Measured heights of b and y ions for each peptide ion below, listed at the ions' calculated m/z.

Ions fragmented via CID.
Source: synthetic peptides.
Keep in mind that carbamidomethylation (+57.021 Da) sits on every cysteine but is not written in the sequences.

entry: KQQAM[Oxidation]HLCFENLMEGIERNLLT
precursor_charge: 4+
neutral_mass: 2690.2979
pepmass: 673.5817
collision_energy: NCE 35
productMz: [233.1496, 257.1608, 285.1498, 302.1496, 338.4933, 346.2336, 370.6790, 373.2138, 385.2194, 427.2211, 429.7558, 430.5304, 456.2565, 458.2665, 460.2766, 468.5447, 506.2393, 507.2364, 522.7878, 549.9195, 580.7706, 588.3081, 592.9337, 603.2919, 611.9409, 616.3777, 649.6356, 692.6498, 702.3134, 740.3508, 744.6835, 745.4203, 758.8554, 766.3929, 769.7025, 782.6978, 812.3887, 820.3925, 824.3757, 853.4349, 858.0872, 858.5043, 888.8970, 915.5258, 917.4077, 919.9424, 973.9497, 976.4844, 1013.4655, 1038.4709, 1044.5684, 1116.5216, 1118.5316, 1154.0502, 1160.5339, 1173.5430, 1175.6089, 1218.0795, 1230.0851, 1402.7358]
height: [2, 1, 1, 1, 1, 1, 1, 1, 1, 2, 1, 1, 1, 1, 1, 1, 1, 1, 1, 2, 2, 3, 3, 2, 6, 23, 9, 1, 8, 5, 7, 9, 22, 1, 1, 43, 5, 100, 10, 5, 81, 81, 7, 4, 16, 1, 2, 1, 1, 1, 1, 1, 1, 1, 1, 3, 1, 1, 1, 1]
ann: ["y2", "b2", "b7^3+", "b5^2+", "b8^3+", "y3", "b6^2+", "y6^2+", "b3", "b7^2+", "y7^2+", "b10^3+", "b4", "y8^2+", "y4", "b11^3+", "b12^3+", "b8^2+", "y9^2+", "b13^3+", "b9^2+", "y10^2+", "b14^3+", "b5", "b15^3+", "y5", "b16^3+", "b17^3+", "b11^2+", "b6", "b18^3+", "y6", "b12^2+", "y13^2+", "y19^3+", "b19^3+", "y20^3+", "b20^3+", "b13^2+", "b7", "b21^3+", "y7", "b14^2+", "y8", "b15^2+", "y15^2+", "b16^2+", "y16^2+", "b8", "b17^2+", "y9", "b18^2+", "y18^2+", "y19^2+", "b9", "b19^2+", "y10", "y20^2+", "b20^2+", "y12"]

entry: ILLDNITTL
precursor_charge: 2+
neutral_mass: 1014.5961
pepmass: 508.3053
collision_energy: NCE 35
productMz: [227.1754, 233.1496, 334.1973, 340.2595, 447.2813, 455.2864, 561.3243, 569.3293, 676.3512, 682.4134, 783.4611, 789.4352, 884.5088, 902.5193]
height: [10, 27, 34, 5, 18, 10, 4, 19, 6, 49, 25, 2, 100, 5]
ann: ["b2", "y2", "y3", "b3", "y4", "b4", "y5", "b5", "y6", "b6", "b7", "y7", "b8", "y8"]

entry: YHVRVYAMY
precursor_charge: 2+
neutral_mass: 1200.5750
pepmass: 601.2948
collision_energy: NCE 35
productMz: [182.0812, 278.6532, 301.1295, 313.1216, 328.1874, 384.1588, 400.1979, 409.7190, 445.2376, 451.2336, 510.7578, 519.7631, 547.2221, 556.2991, 646.2905, 655.3674, 802.3916, 818.4308, 889.4679, 901.4600, 1020.5084, 1038.5189]
height: [4, 1, 18, 11, 1, 3, 8, 4, 45, 1, 100, 15, 2, 4, 1, 7, 11, 18, 37, 24, 22, 1]
ann: ["y1", "b4^2+", "b2", "y2", "b5^2+", "y3", "b3", "b6^2+", "b7^2+", "y7^2+", "b8^2+", "y8^2+", "y4", "b4", "y5", "b5", "y6", "b6", "b7", "y7", "b8", "y8"]

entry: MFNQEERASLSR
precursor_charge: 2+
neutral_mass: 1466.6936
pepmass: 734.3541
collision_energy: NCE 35
productMz: [262.1510, 279.1162, 345.2063, 375.2350, 393.1591, 409.7276, 462.2671, 468.2056, 474.2489, 521.2177, 533.3042, 538.2782, 547.2402, 595.2996, 647.2982, 650.2603, 668.8339, 689.4053, 779.3029, 818.4479, 935.4040, 947.4905, 1006.4411, 1075.5491, 1093.4731, 1189.5920, 1206.5571, 1293.5892]
height: [24, 12, 25, 17, 14, 36, 35, 7, 17, 13, 100, 16, 11, 41, 16, 29, 30, 79, 8, 27, 27, 3, 16, 18, 26, 6, 40, 78]
ann: ["y2", "b2", "y6^2+", "y3", "b3", "y7^2+", "y4", "b7^2+", "y8^2+", "b4", "y5", "y9^2+", "b9^2+", "y10^2+", "b11^2+", "b5", "y11^2+", "y6", "b6", "y7", "b7", "y8", "b8", "y9", "b9", "y10", "b10", "b11"]

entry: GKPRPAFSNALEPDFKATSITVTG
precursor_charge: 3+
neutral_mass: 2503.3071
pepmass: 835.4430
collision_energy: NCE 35
productMz: [276.1554, 283.1765, 304.1874, 377.2031, 421.2376, 439.2531, 439.2776, 478.2591, 490.2871, 513.7776, 536.3303, 570.3008, 570.3196, 577.3192, 607.3674, 618.8271, 634.8409, 678.3668, 683.3484, 683.3673, 739.8905, 740.8808, 749.4039, 754.4359, 775.4091, 814.4150, 841.4679, 875.9465, 877.4989, 878.4625, 913.9810, 949.4807, 955.5108, 964.5049, 1008.0209, 1024.5674, 1026.5480, 1033.5256, 1111.5762, 1139.5942, 1139.6320, 1160.1027, 1236.6471, 1268.6746, 1365.6897, 1365.7274, 1478.7737, 1480.7543]
height: [1, 1, 1, 3, 1, 1, 1, 2, 2, 5, 1, 23, 23, 4, 2, 5, 100, 2, 4, 4, 5, 10, 11, 3, 2, 10, 1, 1, 1, 5, 3, 1, 4, 10, 4, 4, 2, 1, 1, 5, 5, 2, 19, 7, 2, 2, 1, 1]
ann: ["y3", "b3", "b6^2+", "y4", "b8^2+", "y9^2+", "b4", "b9^2+", "y5", "b10^2+", "b5", "y11^2+", "b11^2+", "y6", "b6", "y12^2+", "b12^2+", "y7", "y13^2+", "b13^2+", "y14^2+", "b14^2+", "y8", "b7", "y15^2+", "b15^2+", "b8", "y17^2+", "y9", "b16^2+", "b17^2+", "y18^2+", "b9", "b18^2+", "b19^2+", "y10", "b10", "y20^2+", "y21^2+", "y11", "b11", "y22^2+", "y12", "b12", "y13", "b13", "y14", "b14"]

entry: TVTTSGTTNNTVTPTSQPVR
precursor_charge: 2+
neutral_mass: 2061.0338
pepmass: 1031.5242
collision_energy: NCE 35
productMz: [302.1711, 371.2401, 403.2187, 490.2508, 499.2987, 543.3011, 547.2722, 586.3307, 600.3226, 648.3199, 657.3441, 687.3784, 749.3676, 758.3917, 784.4312, 786.9025, 830.4185, 863.4105, 880.9423, 885.4789, 931.4661, 977.4534, 984.5472, 1078.5011, 1085.5950, 1177.5696, 1199.6378, 1278.6172, 1313.6808, 1375.6699, 1414.7285, 1476.7177, 1515.7761, 1563.7496, 1572.7976, 1659.8297, 1691.8082, 1760.8773, 1788.8610, 1861.9250, 1887.9294]
height: [1, 10, 1, 1, 3, 1, 1, 5, 1, 1, 1, 1, 1, 1, 91, 2, 2, 3, 7, 100, 17, 5, 10, 6, 10, 19, 8, 20, 8, 1, 6, 3, 2, 2, 5, 2, 8, 1, 1, 1, 3]
ann: ["b3", "y3", "b4", "b5", "y4", "y10^2+", "b6", "y5", "y11^2+", "b7", "y12^2+", "y6", "b8", "y14^2+", "y7", "y15^2+", "y16^2+", "b9", "y17^2+", "y8", "y18^2+", "b10", "y9", "b11", "y10", "b12", "y11", "b13", "y12", "b14", "y13", "b15", "y14", "b16", "y15", "y16", "b17", "y17", "b18", "y18", "b19"]

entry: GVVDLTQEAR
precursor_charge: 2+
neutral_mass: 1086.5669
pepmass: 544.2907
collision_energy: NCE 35
productMz: [157.0972, 175.1190, 246.1561, 256.1656, 359.1981, 371.1925, 375.1987, 416.7116, 466.2458, 484.2766, 503.2572, 515.7800, 585.3243, 604.3049, 713.3828, 717.3890, 832.4159, 842.4254, 913.4625, 931.4843]
height: [2, 9, 15, 15, 1, 10, 23, 1, 100, 53, 35, 1, 23, 78, 15, 22, 75, 15, 21, 24]
ann: ["b2", "y1", "y2", "b3", "y6^2+", "b4", "y3", "y7^2+", "y8^2+", "b5", "y4", "y9^2+", "b6", "y5", "b7", "y6", "y7", "b8", "b9", "y8"]

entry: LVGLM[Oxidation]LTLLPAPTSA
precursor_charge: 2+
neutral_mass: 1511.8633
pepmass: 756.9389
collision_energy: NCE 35
productMz: [270.1812, 278.1347, 375.1874, 383.2653, 446.2245, 530.3007, 543.2773, 643.3848, 656.3614, 744.4324, 769.4454, 857.5165, 870.4931, 970.6005, 983.5771, 1067.6533, 1130.6125, 1138.6904, 1235.7432, 1243.6967, 1300.7181, 1336.7909, 1399.7865, 1423.8229]
height: [1, 1, 28, 3, 2, 5, 96, 31, 96, 7, 4, 58, 9, 100, 3, 3, 1, 35, 1, 1, 1, 5, 3, 1]
ann: ["b3", "y3", "y4", "b4", "y5", "b5", "y6", "b6", "y7", "b7", "y8", "b8", "y9", "b9", "y10", "b10", "y11", "b11", "b12", "y12", "y13", "b13", "y14", "b14"]

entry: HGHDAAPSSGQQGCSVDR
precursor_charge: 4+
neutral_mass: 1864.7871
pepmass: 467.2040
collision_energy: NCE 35
productMz: [145.5766, 173.4084, 175.1190, 195.0876, 195.1108, 259.6089, 290.1459, 295.1275, 306.4669, 318.6421, 347.1529, 349.1530, 387.1699, 389.2143, 391.8392, 410.8464, 411.1822, 430.6859, 447.1735, 476.2463, 493.2006, 503.7222, 518.2106, 523.2260, 547.2382, 557.9095, 576.9167, 589.2477, 590.7542, 615.7659, 636.2770, 639.2806, 693.2985, 695.7813, 821.3571, 836.3606]
height: [1, 3, 5, 2, 2, 18, 20, 19, 8, 16, 18, 61, 26, 63, 85, 100, 100, 34, 6, 61, 5, 4, 2, 79, 7, 6, 3, 37, 4, 21, 42, 11, 68, 11, 23, 3]
ann: ["y2^2+", "b5^3+", "y1", "b2", "y3^2+", "b5^2+", "y2", "b6^2+", "b10^3+", "y5^2+", "y6^2+", "b11^3+", "b8^2+", "y3", "b12^3+", "b13^3+", "y7^2+", "b9^2+", "b4", "y4", "b15^3+", "y9^2+", "b5", "b11^2+", "y10^2+", "y16^3+", "y17^3+", "b6", "y11^2+", "b13^2+", "y5", "y12^2+", "y6", "b14^2+", "y7", "y16^2+"]

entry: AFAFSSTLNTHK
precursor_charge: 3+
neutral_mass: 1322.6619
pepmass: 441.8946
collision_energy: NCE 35
productMz: [147.1128, 193.1133, 219.1128, 250.1348, 284.1717, 290.1499, 306.6768, 357.2007, 385.2194, 400.7167, 499.2623, 517.7669, 524.2504, 553.2855, 589.2855, 611.2824, 612.3464, 626.8196, 712.3301, 713.3940, 800.4261, 825.4141, 887.4581, 1034.5265]
height: [1, 1, 10, 1, 1, 2, 1, 1, 1, 1, 1, 9, 1, 100, 1, 1, 1, 3, 1, 1, 1, 1, 1, 1]
ann: ["y1", "y3^2+", "b2", "y4^2+", "y2", "b3", "y5^2+", "y6^2+", "y3", "y7^2+", "y4", "y9^2+", "b5", "y10^2+", "b11^2+", "b6", "y5", "y11^2+", "b7", "y6", "y7", "b8", "y8", "y9"]

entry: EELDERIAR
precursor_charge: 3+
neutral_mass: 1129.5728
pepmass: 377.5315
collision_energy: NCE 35
productMz: [175.1190, 180.1237, 246.1561, 258.1743, 259.0925, 322.6956, 359.2401, 380.2090, 386.6772, 436.7511, 443.2193, 478.7378, 487.2035, 501.2724, 515.3412, 616.2460, 644.3839]
height: [4, 1, 7, 18, 5, 100, 12, 34, 1, 53, 1, 2, 8, 1, 1, 1, 1]
ann: ["y1", "y3^2+", "y2", "y4^2+", "b2", "y5^2+", "y3", "y6^2+", "b6^2+", "y7^2+", "b7^2+", "b8^2+", "b4", "y8^2+", "y4", "b5", "y5"]